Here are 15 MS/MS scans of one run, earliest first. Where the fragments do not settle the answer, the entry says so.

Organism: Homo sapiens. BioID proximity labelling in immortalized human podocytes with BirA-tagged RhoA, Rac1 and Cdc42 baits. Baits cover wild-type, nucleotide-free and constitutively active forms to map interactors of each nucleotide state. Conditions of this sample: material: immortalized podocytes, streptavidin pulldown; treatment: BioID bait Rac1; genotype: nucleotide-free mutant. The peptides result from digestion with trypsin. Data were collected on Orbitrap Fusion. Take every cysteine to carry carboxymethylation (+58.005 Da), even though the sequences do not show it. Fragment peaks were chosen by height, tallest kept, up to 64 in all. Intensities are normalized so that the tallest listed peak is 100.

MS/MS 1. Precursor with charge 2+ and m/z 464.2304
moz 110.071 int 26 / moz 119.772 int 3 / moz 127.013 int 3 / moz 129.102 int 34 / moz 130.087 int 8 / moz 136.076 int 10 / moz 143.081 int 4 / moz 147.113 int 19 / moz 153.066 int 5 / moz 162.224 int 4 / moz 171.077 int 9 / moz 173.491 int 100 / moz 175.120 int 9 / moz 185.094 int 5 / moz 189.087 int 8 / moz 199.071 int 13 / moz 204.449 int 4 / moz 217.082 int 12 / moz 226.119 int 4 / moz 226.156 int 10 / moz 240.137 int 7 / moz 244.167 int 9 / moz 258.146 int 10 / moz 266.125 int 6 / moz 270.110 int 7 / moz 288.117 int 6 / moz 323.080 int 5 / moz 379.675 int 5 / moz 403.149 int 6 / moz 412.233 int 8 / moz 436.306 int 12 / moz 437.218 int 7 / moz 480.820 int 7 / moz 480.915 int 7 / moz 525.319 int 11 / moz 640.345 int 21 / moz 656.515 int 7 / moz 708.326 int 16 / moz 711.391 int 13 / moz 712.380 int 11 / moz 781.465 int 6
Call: [+27.9949]-STADLHQK
Confidence in the match: likely, 65%
Close rivals: S[+27.9949]TADLHQK - long shot, 15%; ST[+27.9949]ADLHQK - long shot, 5%
Observed mass: 926.446 Da
Interpreted peaks (best match): immonium H = 110.071 | y1-H2O = 129.102 | y1-NH3 = 130.087 | y1 = 147.113 | a2 = 189.087 | b2-H2O = 199.071 | b2 = 217.082 | y2-NH3 = 258.146 | b3-H2O = 270.110 | b3 = 288.117 | b4 = 403.149 | y3 = 412.233 | int. ADLH = 437.218 | y4 = 525.319 | y5 = 640.345 | y6 = 711.391

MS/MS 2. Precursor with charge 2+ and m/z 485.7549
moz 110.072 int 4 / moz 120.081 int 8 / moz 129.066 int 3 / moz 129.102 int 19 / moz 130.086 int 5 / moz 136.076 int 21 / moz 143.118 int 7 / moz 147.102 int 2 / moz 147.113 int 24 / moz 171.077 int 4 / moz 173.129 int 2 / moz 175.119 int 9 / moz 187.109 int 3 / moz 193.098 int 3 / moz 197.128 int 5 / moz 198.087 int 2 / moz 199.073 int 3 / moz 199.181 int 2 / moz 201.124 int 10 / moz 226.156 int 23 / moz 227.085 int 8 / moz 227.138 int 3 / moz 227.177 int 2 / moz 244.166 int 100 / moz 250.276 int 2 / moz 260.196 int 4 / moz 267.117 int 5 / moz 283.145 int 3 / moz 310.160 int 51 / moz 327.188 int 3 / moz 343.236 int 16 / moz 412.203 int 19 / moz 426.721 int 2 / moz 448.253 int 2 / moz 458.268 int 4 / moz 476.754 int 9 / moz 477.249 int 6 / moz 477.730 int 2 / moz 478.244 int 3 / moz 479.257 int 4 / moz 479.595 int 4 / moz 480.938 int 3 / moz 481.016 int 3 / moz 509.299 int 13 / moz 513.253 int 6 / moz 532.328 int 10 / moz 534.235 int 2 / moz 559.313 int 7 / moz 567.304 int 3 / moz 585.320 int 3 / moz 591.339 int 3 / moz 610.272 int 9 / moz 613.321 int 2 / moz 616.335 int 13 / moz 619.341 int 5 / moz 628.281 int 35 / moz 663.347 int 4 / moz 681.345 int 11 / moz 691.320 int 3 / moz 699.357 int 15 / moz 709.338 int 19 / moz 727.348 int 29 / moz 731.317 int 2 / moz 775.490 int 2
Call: K[+226.0776]GTDVPK
Confidence in the match: very likely, 90%
Observed mass: 969.495 Da
Interpreted peaks: y1-H2O = 129.102 | y1-NH3 = 130.086 | y1 = 147.113 | int. VP = 197.128 | y2-H2O = 226.156 | y2-NH3 = 227.138 | y2 = 244.166 | a1 = 327.188 | y3 = 343.236 | b2 = 412.203 | y4 = 458.268 | precursor-H2O^2 = 476.754 | precursor-NH3^2 = 477.249 | b3 = 513.253 | y5 = 559.313 | b4-H2O = 610.272 | y6 = 616.335 | b4 = 628.281 | a5 = 699.357 | b5-H2O = 709.338 | b5 = 727.348

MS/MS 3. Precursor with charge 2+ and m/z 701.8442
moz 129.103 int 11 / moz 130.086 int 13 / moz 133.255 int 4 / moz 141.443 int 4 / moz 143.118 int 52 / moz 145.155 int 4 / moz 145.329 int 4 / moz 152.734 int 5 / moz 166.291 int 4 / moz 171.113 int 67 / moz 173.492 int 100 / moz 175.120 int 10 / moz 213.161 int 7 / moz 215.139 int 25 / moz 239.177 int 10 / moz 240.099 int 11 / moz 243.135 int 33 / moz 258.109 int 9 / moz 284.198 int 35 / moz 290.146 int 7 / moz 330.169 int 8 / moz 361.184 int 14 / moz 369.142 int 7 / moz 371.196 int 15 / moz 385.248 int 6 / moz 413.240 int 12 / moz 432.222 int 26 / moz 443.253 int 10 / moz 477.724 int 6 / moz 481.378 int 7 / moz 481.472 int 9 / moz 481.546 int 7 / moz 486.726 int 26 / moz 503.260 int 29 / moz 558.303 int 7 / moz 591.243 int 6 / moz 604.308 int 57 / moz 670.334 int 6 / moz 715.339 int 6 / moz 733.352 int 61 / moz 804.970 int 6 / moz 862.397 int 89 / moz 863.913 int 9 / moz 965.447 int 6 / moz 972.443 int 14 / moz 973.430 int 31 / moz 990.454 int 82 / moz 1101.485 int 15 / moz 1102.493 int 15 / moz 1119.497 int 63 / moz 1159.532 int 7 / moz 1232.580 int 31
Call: AVLEQEETAAAS[+27.9949]R
Confidence in the match: very likely, 90%
Observed mass: 1401.674 Da
Interpreted peaks: a2 = 143.118 | b2 = 171.113 | y1 = 175.120 | int. VL = 213.161 | int. LE-CO = 215.139 | int. EQ-H2O = 240.099 | int. LE = 243.135 | int. EQ = 258.109 | b3 = 284.198 | y2 = 290.146 | y3 = 361.184 | int. LEQ = 371.196 | a4 = 385.248 | b4 = 413.240 | y4 = 432.222 | y9-H2O^2 = 486.726 | y5 = 503.260 | y6 = 604.308 | b6 = 670.334 | y7-H2O = 715.339 | y7 = 733.352 | y8 = 862.397 | y9-H2O = 972.443 | y9-NH3 = 973.430 | y9 = 990.454 | y10-H2O = 1101.485 | y10-H2O iso1 = 1102.493 | y10 = 1119.497 | y11 = 1232.580

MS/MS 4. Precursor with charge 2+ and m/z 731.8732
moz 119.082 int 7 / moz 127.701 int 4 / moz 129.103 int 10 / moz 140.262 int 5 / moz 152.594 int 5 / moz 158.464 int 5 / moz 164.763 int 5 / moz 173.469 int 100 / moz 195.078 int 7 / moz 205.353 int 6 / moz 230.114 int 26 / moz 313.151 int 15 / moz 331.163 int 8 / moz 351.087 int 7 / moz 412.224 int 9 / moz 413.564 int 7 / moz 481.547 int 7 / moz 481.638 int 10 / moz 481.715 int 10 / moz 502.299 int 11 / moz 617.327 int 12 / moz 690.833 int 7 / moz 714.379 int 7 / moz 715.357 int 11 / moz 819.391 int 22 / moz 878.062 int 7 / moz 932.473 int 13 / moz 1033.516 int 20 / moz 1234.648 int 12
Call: TQTVTISDN[+0.9840]ANAVK
Confidence in the match: very likely, 95%
Observed mass: 1461.732 Da
Interpreted peaks: y1-H2O = 129.103 | b2 = 230.114 | b3-H2O = 313.151 | b3 = 331.163 | b4-H2O = 412.224 | y5 = 502.299 | y6 = 617.327 | b7-NH3 = 714.379 | y8 = 819.391 | y9 = 932.473 | y10 = 1033.516

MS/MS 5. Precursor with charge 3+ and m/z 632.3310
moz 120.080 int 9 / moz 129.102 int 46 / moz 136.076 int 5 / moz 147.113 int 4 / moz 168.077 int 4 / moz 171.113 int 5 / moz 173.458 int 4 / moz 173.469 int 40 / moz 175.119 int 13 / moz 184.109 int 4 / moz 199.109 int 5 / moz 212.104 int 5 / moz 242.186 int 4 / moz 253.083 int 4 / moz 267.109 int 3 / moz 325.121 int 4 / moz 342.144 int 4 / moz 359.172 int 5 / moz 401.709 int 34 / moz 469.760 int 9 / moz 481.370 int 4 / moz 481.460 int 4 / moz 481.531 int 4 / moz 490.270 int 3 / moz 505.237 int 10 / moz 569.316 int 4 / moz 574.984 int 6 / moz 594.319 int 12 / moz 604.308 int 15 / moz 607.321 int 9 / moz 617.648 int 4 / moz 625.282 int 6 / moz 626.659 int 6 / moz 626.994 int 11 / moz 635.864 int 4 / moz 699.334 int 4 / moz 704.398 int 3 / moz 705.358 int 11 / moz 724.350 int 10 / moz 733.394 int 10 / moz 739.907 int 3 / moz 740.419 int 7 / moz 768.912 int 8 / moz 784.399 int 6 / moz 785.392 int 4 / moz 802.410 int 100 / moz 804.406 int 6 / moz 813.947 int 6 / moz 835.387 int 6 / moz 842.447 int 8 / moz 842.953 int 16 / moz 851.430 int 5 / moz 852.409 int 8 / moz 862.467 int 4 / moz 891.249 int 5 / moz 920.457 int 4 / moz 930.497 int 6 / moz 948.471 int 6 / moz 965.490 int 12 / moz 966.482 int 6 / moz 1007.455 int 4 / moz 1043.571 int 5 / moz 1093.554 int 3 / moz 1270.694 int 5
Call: unknown
Observed mass: 1893.971 Da

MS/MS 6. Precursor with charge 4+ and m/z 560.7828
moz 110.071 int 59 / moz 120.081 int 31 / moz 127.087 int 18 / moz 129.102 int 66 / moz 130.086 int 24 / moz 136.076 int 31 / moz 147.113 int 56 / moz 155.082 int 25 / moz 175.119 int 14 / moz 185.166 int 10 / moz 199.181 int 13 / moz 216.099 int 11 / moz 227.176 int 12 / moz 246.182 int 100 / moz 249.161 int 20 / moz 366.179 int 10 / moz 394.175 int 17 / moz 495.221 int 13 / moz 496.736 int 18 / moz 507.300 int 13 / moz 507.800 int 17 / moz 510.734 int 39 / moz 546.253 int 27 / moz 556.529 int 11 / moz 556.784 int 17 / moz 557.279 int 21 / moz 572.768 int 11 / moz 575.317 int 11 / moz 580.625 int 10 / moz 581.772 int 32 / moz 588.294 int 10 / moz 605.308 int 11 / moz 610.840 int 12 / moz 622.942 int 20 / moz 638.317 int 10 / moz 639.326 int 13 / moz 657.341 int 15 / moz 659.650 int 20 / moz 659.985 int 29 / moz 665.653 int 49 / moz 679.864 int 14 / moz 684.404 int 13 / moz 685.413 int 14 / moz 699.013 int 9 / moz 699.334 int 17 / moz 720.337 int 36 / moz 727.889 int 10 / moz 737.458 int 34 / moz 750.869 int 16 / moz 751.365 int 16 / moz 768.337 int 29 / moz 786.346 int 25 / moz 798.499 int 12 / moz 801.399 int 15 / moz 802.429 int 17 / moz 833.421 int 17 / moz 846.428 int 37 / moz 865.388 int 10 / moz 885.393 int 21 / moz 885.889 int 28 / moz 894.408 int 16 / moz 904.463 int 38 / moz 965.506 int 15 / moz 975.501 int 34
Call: [+27.9949]-IDHTGFSPHAAIYSTRPDVK
Confidence in the match: likely, 65%
Close rivals: IDHT[+27.9949]GFSPHAAIYSTRPDVK - long shot, 15%; IDHTGFS[+27.9949]PHAAIYSTRPDVK - long shot, 5%
Observed mass: 2239.102 Da
Interpreted peaks (best match): immonium H = 110.071 | immonium F = 120.081 | y1-H2O = 129.102 | y1-NH3 = 130.086 | immonium Y = 136.076 | y1 = 147.113 | y2 = 246.182 | a3 = 366.179 | b3 = 394.175 | b4 = 495.221 | b9^2 = 510.734 | b10^2 = 546.253 | precursor-NH3^4 = 556.529 | precursor-NH3^4 iso1 = 556.784 | b11-H2O^2 = 572.768 | y10^2 = 575.317 | b11^2 = 581.772 | y11^2 = 610.840 | b12^2 = 638.317 | b18^3 = 665.653 | y13^2 = 727.889 | b7-H2O = 768.337 | b7 = 786.346 | b8-H2O = 865.388 | y8 = 965.506

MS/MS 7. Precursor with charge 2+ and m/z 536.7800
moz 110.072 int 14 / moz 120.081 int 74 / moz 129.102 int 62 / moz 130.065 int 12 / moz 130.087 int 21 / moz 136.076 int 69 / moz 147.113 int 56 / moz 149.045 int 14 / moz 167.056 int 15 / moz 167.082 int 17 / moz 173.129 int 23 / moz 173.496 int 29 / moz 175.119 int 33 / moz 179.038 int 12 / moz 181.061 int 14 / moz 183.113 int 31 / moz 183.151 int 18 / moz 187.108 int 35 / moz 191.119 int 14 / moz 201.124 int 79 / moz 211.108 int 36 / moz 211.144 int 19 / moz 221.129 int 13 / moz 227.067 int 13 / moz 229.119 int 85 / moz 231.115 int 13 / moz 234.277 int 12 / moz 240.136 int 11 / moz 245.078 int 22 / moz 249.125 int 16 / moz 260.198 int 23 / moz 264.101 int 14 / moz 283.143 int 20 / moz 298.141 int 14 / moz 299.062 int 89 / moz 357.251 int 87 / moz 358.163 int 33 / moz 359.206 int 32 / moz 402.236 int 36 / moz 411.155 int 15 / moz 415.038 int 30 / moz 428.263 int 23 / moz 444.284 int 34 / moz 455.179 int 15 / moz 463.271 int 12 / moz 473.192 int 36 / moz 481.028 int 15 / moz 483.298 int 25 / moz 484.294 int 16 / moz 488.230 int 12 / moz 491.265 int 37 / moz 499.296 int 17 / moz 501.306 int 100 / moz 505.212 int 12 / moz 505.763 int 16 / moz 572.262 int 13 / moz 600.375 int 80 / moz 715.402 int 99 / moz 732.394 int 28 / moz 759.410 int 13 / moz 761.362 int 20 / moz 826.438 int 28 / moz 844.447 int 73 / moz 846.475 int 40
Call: [+27.9949]-TVEDVGSPLK
Confidence in the match: very likely, 90%
Observed mass: 1071.545 Da
Interpreted peaks: y1-H2O = 129.102 | y1-NH3 = 130.087 | y1 = 147.113 | int. PL-CO = 183.151 | a2 = 201.124 | b2-H2O = 211.108 | int. PL = 211.144 | int. ED-H2O = 227.067 | b2 = 229.119 | int. ED = 245.078 | y2 = 260.198 | y3 = 357.251 | b3 = 358.163 | y4 = 444.284 | b4-H2O = 455.179 | b4 = 473.192 | y5-H2O = 483.298 | y5 = 501.306 | b5 = 572.262 | y6 = 600.375 | y7 = 715.402 | y8-H2O = 826.438 | y8 = 844.447

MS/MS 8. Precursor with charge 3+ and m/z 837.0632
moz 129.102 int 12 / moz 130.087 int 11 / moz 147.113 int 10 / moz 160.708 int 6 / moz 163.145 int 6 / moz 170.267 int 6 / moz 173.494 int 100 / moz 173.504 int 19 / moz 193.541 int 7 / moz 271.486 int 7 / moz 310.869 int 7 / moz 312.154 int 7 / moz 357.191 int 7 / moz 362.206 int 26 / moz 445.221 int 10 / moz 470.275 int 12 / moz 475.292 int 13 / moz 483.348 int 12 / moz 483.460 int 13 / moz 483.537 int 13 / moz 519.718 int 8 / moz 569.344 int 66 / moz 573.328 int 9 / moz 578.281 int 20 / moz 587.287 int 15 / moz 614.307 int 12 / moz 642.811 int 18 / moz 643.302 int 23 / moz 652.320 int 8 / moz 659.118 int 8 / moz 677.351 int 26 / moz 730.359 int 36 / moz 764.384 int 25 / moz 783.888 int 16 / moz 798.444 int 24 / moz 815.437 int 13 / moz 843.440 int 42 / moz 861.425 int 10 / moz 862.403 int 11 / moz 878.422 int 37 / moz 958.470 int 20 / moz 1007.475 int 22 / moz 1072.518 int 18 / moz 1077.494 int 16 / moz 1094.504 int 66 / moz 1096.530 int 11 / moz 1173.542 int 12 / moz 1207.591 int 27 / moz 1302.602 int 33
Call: RAELVCLN[+0.9840]NTEISENSSDLSQK
Confidence in the match: very likely, 95%
Observed mass: 2508.168 Da
Interpreted peaks: y1-H2O = 129.102 | y1-NH3 = 130.087 | y1 = 147.113 | b3 = 357.191 | y3 = 362.206 | b4 = 470.275 | y4 = 475.292 | b5 = 569.344 | b10-H2O^2 = 578.281 | b10^2 = 587.287 | b11-H2O^2 = 642.811 | b11-NH3^2 = 643.302 | y6 = 677.351 | b6 = 730.359 | y7 = 764.384 | b7 = 843.440 | y8 = 878.422 | b8 = 958.470 | y9 = 1007.475 | b9 = 1072.518 | y10 = 1094.504 | y11 = 1207.591 | b11 = 1302.602

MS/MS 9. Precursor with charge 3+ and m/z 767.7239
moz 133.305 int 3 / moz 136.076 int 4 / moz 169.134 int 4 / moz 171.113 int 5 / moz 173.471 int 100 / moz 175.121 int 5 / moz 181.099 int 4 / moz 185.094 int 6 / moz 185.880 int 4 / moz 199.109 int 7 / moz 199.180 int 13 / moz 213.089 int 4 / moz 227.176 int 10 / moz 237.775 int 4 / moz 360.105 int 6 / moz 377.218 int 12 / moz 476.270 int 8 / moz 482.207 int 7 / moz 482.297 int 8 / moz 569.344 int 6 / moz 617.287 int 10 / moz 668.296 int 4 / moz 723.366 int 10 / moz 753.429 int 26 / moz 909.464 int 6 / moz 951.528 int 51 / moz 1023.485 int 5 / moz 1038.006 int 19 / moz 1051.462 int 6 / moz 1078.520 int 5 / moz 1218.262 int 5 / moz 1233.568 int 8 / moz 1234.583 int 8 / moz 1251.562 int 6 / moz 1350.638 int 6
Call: LLEENETEAVTVPTPSPTPVR + a sodium ion in place of a proton (+21.982 Da) (site open)
Confidence in the match: toss-up, 40%
Observed mass: 2300.150 Da
Interpreted peaks: int. AV = 171.113 | y1 = 175.121 | int. PT-H2O = 181.099 | int. PS = 185.094 | int. PT = 199.109 | a2 = 199.180 | b2 = 227.176 | y7^2 = 377.218 | y9^2 = 476.270 | y5 = 569.344 | y7 = 753.429 | y9 = 951.528 | y19^2 = 1038.006 | b9 = 1051.462 | b11-H2O = 1233.568 | b11 = 1251.562 | b12 = 1350.638

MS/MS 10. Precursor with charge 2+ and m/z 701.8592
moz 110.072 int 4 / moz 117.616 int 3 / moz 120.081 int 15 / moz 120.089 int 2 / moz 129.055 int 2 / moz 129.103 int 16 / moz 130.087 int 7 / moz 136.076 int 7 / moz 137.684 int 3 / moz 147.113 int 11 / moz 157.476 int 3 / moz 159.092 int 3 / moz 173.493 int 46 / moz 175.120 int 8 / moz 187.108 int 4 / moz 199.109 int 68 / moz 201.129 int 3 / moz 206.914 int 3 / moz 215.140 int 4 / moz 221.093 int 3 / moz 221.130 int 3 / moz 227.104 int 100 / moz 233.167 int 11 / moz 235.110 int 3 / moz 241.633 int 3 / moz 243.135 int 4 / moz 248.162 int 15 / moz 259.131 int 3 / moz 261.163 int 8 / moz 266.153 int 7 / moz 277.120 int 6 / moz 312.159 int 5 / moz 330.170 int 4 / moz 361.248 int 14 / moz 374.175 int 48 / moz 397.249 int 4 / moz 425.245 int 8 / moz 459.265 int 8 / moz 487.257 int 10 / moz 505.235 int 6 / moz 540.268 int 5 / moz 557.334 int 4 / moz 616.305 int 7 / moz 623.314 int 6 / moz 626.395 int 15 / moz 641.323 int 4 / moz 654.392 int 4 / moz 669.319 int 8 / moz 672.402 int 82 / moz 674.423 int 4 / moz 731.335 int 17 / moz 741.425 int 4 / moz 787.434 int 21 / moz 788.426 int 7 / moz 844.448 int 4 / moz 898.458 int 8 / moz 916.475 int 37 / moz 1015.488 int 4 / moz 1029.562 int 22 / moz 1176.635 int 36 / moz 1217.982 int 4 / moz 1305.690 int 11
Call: PEFLEDPS[+27.9949]VLTK
Confidence in the match: very likely, 85%
Observed mass: 1401.704 Da
Interpreted peaks: immonium F = 120.081 | y1-H2O = 129.103 | y1-NH3 = 130.087 | y1 = 147.113 | a2 = 199.109 | int. LT = 215.140 | b2 = 227.104 | int. FL-CO = 233.167 | int. LE = 243.135 | y2 = 248.162 | int. FL = 261.163 | int. EF = 277.120 | int. PS[+27.9949]V = 312.159 | y3 = 361.248 | b3 = 374.175 | int. PS[+27.9949]VL = 425.245 | a4 = 459.265 | b4 = 487.257 | int. FLED = 505.235 | y5-H2O = 557.334 | b5 = 616.305 | y6-H2O = 654.392 | y6 = 672.402 | b6 = 731.335 | y7 = 787.434 | y8-H2O = 898.458 | y8 = 916.475 | y9 = 1029.562 | y10 = 1176.635 | y11 = 1305.690

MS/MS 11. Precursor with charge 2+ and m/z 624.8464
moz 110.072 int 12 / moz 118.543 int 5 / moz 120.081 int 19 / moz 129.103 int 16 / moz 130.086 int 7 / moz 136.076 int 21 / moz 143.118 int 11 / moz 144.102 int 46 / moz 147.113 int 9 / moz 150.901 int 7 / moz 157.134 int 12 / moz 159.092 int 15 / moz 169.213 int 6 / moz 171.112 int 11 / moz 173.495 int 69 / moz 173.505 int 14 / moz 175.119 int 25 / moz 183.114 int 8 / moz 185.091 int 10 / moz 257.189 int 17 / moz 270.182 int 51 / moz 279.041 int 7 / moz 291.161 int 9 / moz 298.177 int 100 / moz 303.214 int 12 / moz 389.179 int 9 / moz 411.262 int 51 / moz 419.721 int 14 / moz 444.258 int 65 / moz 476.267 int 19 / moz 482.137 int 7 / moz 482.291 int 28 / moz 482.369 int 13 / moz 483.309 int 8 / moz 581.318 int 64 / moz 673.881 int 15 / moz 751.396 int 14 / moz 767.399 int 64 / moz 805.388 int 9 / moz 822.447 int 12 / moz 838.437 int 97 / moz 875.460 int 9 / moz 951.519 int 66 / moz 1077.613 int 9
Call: [+27.9949]-VGIIAWHPTAR
Confidence in the match: very likely, 90%
Observed mass: 1247.678 Da
Interpreted peaks: immonium H = 110.072 | int. GI-CO = 143.118 | immonium W = 159.092 | int. GI = 171.112 | y1 = 175.119 | b2 = 185.091 | a3 = 270.182 | y5^2 = 291.161 | b3 = 298.177 | b4 = 411.262 | y7^2 = 419.721 | y4 = 444.258 | y8^2 = 476.267 | y5 = 581.318 | y6 = 767.399 | y7 = 838.437 | y8 = 951.519

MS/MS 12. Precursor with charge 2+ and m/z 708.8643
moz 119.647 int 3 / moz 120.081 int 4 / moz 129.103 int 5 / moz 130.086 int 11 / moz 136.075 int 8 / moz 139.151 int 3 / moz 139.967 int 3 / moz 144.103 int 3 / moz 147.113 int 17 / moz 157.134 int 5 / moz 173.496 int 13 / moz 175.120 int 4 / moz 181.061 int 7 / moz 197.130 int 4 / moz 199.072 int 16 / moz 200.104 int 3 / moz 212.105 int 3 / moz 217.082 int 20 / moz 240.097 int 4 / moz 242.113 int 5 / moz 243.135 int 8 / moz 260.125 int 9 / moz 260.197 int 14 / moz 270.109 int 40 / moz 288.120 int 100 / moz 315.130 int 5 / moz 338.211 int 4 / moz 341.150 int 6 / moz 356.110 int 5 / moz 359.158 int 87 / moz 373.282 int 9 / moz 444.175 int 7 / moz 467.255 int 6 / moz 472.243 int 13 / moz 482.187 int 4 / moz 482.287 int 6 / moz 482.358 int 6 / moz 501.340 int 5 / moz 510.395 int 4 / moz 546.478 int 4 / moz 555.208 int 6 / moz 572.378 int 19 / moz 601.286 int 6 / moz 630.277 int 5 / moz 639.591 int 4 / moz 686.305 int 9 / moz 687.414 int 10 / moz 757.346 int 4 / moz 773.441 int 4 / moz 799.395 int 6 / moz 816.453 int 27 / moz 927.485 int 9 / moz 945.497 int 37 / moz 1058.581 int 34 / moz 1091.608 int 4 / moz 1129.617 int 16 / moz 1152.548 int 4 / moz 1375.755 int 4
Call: [+27.9949]-STAALEEDAQILK
Confidence in the match: very likely, 85%
Observed mass: 1415.714 Da
Interpreted peaks: y1-H2O = 129.103 | y1-NH3 = 130.086 | y1 = 147.113 | b2-H2O = 199.072 | int. AQ = 200.104 | b2 = 217.082 | int. LE = 243.135 | a3 = 260.125 | y2 = 260.197 | b3-H2O = 270.109 | b3 = 288.120 | int. DAQ = 315.130 | b4-H2O = 341.150 | b4 = 359.158 | y3 = 373.282 | int. EDAQ = 444.175 | b5 = 472.243 | y4 = 501.340 | y5 = 572.378 | b6 = 601.286 | y6 = 687.414 | y7 = 816.453 | y8-H2O = 927.485 | y8 = 945.497 | y9 = 1058.581 | y10 = 1129.617

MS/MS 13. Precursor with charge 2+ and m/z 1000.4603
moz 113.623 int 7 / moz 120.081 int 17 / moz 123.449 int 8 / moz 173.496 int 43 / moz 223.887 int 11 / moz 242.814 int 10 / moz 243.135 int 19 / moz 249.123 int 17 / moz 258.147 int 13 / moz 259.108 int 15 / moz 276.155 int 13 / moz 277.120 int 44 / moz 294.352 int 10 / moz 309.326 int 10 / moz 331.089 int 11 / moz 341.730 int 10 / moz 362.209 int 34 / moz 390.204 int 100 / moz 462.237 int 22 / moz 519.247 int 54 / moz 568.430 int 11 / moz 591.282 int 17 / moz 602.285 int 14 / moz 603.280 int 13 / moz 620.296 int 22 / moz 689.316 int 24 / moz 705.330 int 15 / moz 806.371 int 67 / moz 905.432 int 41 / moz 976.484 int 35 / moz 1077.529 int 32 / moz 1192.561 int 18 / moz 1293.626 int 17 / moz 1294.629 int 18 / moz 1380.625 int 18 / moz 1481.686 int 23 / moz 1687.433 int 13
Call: [+27.9949]-TFLETSTDTAVTNEWEK
Confidence in the match: very likely, 90%
Observed mass: 1998.906 Da
Interpreted peaks: immonium F = 120.081 | int. LE = 243.135 | a2 = 249.123 | y2-H2O = 258.147 | b2-H2O = 259.108 | y2 = 276.155 | b2 = 277.120 | a3 = 362.209 | b3 = 390.204 | y3 = 462.237 | b4 = 519.247 | y4 = 591.282 | b5-H2O = 602.285 | b5 = 620.296 | b6-H2O = 689.316 | y5 = 705.330 | y6 = 806.371 | y7 = 905.432 | y8 = 976.484 | y9 = 1077.529 | y10 = 1192.561 | y12 = 1380.625 | y13 = 1481.686

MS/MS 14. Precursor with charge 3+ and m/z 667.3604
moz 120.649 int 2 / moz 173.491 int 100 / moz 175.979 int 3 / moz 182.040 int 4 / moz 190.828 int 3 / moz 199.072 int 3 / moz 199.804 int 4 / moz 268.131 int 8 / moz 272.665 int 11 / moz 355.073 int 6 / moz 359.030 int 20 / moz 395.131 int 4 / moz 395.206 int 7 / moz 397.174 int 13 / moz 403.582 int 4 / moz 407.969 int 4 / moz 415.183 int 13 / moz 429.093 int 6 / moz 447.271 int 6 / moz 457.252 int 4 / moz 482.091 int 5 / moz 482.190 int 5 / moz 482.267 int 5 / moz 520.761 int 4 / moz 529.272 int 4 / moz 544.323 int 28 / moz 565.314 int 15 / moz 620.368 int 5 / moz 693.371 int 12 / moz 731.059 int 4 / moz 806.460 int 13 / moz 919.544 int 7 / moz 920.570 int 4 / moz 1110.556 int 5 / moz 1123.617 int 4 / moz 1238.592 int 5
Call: HLKSMHSSATLIQSRFR with an M+1 precursor
Confidence in the match: likely, 70%
Observed mass: 1999.059 Da (M+1 peak)
Interpreted peaks: y4 = 565.314 | y5 = 693.371 | y6 = 806.460 | y7 = 919.544

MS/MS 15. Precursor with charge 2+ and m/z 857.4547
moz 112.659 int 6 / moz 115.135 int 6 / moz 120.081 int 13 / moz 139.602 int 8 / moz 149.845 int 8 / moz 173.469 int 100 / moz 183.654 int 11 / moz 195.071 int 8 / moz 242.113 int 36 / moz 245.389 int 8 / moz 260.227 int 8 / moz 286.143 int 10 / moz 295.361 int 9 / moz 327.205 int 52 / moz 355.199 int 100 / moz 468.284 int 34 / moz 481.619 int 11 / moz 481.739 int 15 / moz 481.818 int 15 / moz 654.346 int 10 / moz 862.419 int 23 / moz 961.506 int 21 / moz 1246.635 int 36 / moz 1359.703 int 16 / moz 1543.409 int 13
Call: [+27.9949]-VNIIGEVVDQGSTNLK
Confidence in the match: toss-up, 40%
Observed mass: 1712.895 Da
Interpreted peaks: b2 = 242.113 | int. GEV = 286.143 | a3 = 327.205 | b3 = 355.199 | b4 = 468.284 | b6 = 654.346 | y8 = 862.419 | y9 = 961.506 | y12 = 1246.635 | y13 = 1359.703